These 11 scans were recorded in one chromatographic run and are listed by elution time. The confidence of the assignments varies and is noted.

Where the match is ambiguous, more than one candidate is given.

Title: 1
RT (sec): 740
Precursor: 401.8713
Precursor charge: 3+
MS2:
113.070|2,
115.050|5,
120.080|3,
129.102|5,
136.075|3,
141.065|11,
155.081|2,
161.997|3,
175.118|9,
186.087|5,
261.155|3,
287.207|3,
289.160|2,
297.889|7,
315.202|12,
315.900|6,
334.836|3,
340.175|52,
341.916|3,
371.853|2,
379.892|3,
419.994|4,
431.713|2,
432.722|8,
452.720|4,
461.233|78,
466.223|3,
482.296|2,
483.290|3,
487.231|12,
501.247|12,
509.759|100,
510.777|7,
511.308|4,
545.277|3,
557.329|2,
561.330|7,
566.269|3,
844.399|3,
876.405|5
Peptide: GGAPGNR(me2)GGYNR 0.85
Protein: Heterogeneous nuclear ribonucleoprotein U (Hnrnpu, Q8VEK3); Observed mass: 1202.592 Da
Annotated peaks: 175.12 y1 +R; 289.16 y2 +N; 566.27 y5 +GGY; 432.72 y7(2+) +NR(me2); 461.23 y8(2+) +G; 509.76 y9(2+) +P; 340.18 y9(3+); 545.28 y10(2+) +A; 115.05 b2 +GG; 186.09 b3 +A; 452.72 y8-17(2+); 501.25 y9-17(2+); 155.08 internal-PG; 136.08 Imm-Y

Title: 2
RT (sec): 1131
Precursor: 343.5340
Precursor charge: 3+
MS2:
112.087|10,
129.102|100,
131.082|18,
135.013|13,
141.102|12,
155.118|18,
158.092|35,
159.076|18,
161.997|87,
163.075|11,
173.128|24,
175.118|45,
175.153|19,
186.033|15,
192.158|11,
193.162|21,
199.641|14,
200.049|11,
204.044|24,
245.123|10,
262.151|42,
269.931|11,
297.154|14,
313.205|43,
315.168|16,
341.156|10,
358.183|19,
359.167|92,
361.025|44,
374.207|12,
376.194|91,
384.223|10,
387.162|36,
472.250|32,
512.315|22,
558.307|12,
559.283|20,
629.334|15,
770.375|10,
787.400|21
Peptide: LKSAAS(-h2o)LNSR 0.85
Protein: Serine protease 1 (PRSS1, P00760); Observed mass: 1027.580 Da
Annotated peaks: 175.12 y1 +R; 262.15 y2 +S; 376.19 y3 +N; 558.31 y5 +S(-h2o)L; 629.33 y6 +A; 315.17 y6(2+); 787.40 y8 +SA; 384.22 b8(2+); 158.09 y1-17; 245.12 y2-17; 358.18 y3-18; 359.17 y3-17; 472.25 y4-17; 770.38 y8-17; 131.08 internal-SA-28; 159.08 internal-SA; 297.15 internal-S(-h2o)LN; 112.09 Imm-R-17

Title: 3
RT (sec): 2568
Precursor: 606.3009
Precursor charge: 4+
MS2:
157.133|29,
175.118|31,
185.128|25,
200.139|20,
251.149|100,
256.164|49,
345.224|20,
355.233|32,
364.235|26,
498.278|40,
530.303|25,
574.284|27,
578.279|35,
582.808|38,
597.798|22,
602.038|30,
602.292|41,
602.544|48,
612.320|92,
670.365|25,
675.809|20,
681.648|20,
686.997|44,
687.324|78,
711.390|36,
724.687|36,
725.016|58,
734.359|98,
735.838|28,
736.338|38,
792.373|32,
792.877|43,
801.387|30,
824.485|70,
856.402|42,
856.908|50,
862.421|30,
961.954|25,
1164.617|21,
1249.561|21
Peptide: LHLHEW(diox)IC(cam)HPDLQVNSHVR 0.80
Observed mass: 2421.174 Da
Annotated peaks: 175.12 y1 +R; 498.28 y4 +SHV; 612.32 y5 +N; 711.39 y6 +V; 1164.62 y10; 582.81 y10(2+); 687.00 y16(3+); 724.69 y17(3+) +L; 251.15 b2 +LH; 364.24 b3 +L; 735.84 b11(2+); 792.37 b12(2+) +L; 856.40 b13(2+) +Q; 602.04 p-17(4+); 602.29 p-17(4+) M+1; 602.54 p-17(4+) M+2; 725.02 y17(3+) M+1; 736.34 b11(2+) M+1; 792.88 b12(2+) M+1; 856.91 b13(2+) M+1

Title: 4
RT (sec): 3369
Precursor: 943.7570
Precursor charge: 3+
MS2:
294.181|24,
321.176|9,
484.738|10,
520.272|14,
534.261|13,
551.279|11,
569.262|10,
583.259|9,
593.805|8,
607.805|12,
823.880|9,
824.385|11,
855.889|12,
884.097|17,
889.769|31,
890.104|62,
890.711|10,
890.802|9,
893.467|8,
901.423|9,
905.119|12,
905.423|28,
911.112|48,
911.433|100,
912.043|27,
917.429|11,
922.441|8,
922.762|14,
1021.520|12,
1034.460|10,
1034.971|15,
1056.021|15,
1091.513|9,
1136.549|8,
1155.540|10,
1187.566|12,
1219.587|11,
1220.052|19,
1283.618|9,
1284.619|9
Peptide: RRAGAEGSS(ph)NVFSM(ox)FDQTQIQEFK 0.50 or RRAGAEGS(ph)SNVFSM(ox)FDQTQIQEFK 0.35
Protein: Myosin regulatory light chain 11 (Myl11, P97457); Observed mass: 2828.249 Da
Annotated peaks for the first candidate: 294.18 y2 +FK; 551.28 y4 +QE; 893.47 y7 +TQI; 1021.52 y8 +Q; 1136.55 y9 +D; 1283.62 y10 +F; 321.18 b6(2+); 583.26 b11(2+); 534.26 y4-17; 823.88 y13-18(2+); 484.74 b10-98(2+); 607.81 b12-98(2+); 855.89 b16-98(2+); 1034.46 b19-98(2+); 824.39 y13-18(2+) M+1; 1284.62 y10 M+1

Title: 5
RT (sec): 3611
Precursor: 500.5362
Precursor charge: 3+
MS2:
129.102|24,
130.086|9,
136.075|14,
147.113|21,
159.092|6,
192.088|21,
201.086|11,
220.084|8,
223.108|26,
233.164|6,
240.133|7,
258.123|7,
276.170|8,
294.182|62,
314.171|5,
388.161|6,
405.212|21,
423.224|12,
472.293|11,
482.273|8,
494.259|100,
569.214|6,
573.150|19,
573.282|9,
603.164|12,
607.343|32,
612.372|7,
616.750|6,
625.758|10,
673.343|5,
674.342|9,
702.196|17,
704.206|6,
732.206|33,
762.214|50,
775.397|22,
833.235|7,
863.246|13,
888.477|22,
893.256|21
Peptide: SYLSEEMIAEFK + an iron(III) ion in place of three protons (+52.911 Da) (site open) 0.90
Protein: Troponin C, skeletal muscle (Tnnc2, P20801); Observed mass: 1498.587 Da
Annotated peaks: 147.11 y1 +K; 294.18 y2 +F; 423.22 y3 +E; 494.26 y4 +A; 607.34 y5 +I; 762.21 b6; 893.26 b7 +M; 129.10 y1-18; 130.09 y1-17; 276.17 y2-18; 405.21 y3-18; 223.11 a2; 201.09 internal-AE; 314.17 internal-IAE; 136.08 Imm-Y

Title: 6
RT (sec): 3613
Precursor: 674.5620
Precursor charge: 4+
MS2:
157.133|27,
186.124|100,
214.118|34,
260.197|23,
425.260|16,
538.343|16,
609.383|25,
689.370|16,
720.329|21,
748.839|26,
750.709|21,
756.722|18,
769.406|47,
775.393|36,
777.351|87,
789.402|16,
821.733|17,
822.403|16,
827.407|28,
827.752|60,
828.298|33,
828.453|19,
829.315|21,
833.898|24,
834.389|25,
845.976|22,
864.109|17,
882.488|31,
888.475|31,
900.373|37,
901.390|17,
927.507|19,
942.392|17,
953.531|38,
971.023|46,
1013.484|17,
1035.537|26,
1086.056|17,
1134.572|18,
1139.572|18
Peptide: no confident match
Observed mass: 2694.219 Da

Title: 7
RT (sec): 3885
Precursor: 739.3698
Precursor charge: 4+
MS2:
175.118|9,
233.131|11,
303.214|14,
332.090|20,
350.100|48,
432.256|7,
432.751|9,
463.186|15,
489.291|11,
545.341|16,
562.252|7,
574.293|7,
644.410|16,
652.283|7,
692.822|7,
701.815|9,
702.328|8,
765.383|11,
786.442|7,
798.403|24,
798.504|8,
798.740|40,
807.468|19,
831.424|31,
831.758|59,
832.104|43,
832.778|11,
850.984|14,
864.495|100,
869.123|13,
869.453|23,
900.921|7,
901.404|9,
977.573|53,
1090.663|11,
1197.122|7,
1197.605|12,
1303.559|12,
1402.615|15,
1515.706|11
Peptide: DSM(ox)IVVW(diox)ERPASDGGSEILGYVLEKR 0.75
Observed mass: 2953.450 Da
Annotated peaks: 175.12 y1 +R; 303.21 y2 +K; 432.26 y3 +E; 545.34 y4 +L; 644.41 y5 +V; 807.47 y6 +Y; 864.50 y7 +G; 432.75 y7(2+); 977.57 y8 +L; 489.29 y8(2+); 1090.66 y9 +I; 765.38 y20(3+); 1197.12 y21(2+) +V; 798.40 y21(3+); 831.42 y22(3+) +V; 869.12 y23(3+) +I; 350.10 b3 +DSM(ox); 463.19 b4 +I; 562.25 b5 +V; 332.09 b3-18; 1402.62 b12-17; 701.82 b12-17(2+); 798.74 y21(3+) M+1; 831.76 y22(3+) M+1; 869.45 y23(3+) M+1

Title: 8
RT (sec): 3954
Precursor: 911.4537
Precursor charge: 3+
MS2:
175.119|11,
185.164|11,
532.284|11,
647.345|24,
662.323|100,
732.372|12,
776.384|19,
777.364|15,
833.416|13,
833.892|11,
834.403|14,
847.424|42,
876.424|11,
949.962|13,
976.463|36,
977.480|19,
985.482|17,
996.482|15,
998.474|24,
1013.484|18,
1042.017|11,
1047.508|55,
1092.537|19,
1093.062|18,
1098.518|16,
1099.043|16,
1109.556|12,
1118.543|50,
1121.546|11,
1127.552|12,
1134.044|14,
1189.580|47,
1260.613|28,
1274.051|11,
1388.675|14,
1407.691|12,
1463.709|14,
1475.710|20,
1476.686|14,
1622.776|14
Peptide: SSMK(gg)TLAYLFSGAAAAAEAESGGGGGKK isolated at M+1 0.99
Protein: Myosin-1 (Myh1, Q5SX40); Observed mass: 2731.339 Da (M+1 peak)
Annotated peaks: 647.35 y8; 776.38 y9 +E; 847.42 y10 +A; 976.46 y11 +E; 1047.51 y12 +A; 1118.54 y13 +A; 1189.58 y14 +A; 1260.61 y15 +A; 1388.68 y17 +GA; 1475.71 y18 +S; 1622.78 y19 +F; 949.96 y21(2+) +YL; 985.48 y22(2+) +A; 1042.02 y23(2+) +L; 1092.54 y24(2+) +T; 833.42 b7; 996.48 b8 +Y; 1109.56 b9 +L; 834.40 b16-17(2+)

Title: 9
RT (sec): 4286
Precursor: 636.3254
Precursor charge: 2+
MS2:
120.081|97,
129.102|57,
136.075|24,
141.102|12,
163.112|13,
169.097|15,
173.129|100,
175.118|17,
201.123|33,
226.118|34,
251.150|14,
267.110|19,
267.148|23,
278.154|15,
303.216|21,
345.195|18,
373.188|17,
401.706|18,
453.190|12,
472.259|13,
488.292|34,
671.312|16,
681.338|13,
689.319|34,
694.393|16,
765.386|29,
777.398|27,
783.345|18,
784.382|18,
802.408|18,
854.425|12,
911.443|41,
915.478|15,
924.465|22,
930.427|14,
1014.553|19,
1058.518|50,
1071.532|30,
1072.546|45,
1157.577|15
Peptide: TVFFW(diox)APIMK 0.85
Protein: Mitochondrial pyruvate carrier 2 (Mpc2, Q9D023); Observed mass: 1270.636 Da
Annotated peaks: 278.15 y2 +MK; 488.29 y4 +PI; 777.40 y6 +W(diox)A; 924.47 y7 +F; 1071.53 y8 +F; 201.12 b2 +TV; 129.10 y1-18; 173.13 a2; 120.08 Imm-F

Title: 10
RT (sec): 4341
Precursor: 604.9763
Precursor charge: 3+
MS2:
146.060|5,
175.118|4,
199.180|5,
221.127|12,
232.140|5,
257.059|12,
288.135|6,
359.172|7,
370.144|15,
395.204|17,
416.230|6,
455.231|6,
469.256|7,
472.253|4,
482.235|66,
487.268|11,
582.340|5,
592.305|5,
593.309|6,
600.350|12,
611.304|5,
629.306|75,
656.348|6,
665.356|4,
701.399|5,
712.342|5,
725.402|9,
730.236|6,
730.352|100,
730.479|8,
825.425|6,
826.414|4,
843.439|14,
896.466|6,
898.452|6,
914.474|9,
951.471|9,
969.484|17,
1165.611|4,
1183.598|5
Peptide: not identified
Observed mass: 1811.907 Da

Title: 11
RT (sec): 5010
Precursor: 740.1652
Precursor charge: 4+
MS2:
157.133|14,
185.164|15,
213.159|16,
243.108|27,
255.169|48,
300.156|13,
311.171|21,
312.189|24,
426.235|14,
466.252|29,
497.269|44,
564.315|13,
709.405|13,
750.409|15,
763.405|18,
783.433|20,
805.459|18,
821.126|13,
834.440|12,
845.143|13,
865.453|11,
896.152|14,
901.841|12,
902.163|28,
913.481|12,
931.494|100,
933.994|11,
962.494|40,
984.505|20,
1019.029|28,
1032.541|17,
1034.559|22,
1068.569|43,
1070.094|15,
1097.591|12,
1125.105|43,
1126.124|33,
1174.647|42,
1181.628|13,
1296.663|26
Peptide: (fo)-LLGNAIVIVLGHHLGKDFTPAAQAAFQK 0.75
Observed mass: 2956.632 Da
Annotated peaks: 564.32 y5; 763.41 y7 +AQ; 834.44 y8 +A; 931.49 y9 +P; 466.25 y9(2+); 1032.54 y10 +T; 865.45 y16(2+); 933.99 y17(2+) +H; 962.49 y18(2+) +G; 1019.03 y19(2+) +L; 1068.57 y20(2+) +V; 1125.11 y21(2+) +I; 750.41 y21(3+); 1174.65 y22(2+) +V; 783.43 y22(3+); 821.13 y23(3+) +I; 901.84 y26(3+) +GNA; 255.17 b2 +(fo)-LL; 312.19 b3 +G; 426.24 b4 +N; 497.27 b5 +A; 185.16 internal-IV-28; 213.16 internal-IV; 243.11 internal-GNA

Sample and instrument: Organism: Mus musculus. Recorded for this sample: material: tibialis anterior muscle (pooled); extract: diGly (K-ε-GG) ubiquitin remnant peptide enrichment. Proteins were proteolysed with trypsin. Peptides were fragmented with HCD and the spectra were recorded on Orbitrap Fusion Lumos.